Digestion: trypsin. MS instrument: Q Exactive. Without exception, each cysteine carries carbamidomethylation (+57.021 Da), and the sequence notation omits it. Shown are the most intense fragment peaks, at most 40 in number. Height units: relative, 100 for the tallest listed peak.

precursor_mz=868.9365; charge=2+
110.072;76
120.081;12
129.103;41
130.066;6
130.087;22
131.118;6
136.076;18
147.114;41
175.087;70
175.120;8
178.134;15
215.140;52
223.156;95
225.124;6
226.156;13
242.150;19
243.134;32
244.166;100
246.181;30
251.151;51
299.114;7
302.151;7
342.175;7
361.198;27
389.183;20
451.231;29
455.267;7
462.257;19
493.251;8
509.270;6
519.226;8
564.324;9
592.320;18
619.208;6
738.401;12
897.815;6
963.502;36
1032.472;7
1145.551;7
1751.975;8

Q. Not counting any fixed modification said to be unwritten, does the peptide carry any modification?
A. No, none to report.

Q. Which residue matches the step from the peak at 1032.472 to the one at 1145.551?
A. It works out to 113.079, which fits leucine or isoleucine (L/I) (residue mass 113.084).

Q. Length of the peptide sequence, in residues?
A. It contains 15 residues.

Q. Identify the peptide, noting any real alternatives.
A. HIQNVLAVLDDCDPK (confidence 99%)

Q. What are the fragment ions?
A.
m/z 110.072: imm H
m/z 129.103: y(1)-H2O+
m/z 130.087: y(1)-NH3+
m/z 147.114: y(1)+
m/z 223.156: a(2)+
m/z 226.156: y(2)-H2O+
m/z 242.150: int. IQ
m/z 244.166: y(2)+
m/z 251.151: b(2)+
m/z 342.175: int. QNV
m/z 361.198: b(3)-H2O+
m/z 493.251: b(4)+
m/z 519.226: y(4)+
m/z 564.324: a(5)+
m/z 592.320: b(5)+
m/z 1032.472: y(9)+
m/z 1145.551: y(10)+

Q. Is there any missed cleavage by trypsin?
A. None present.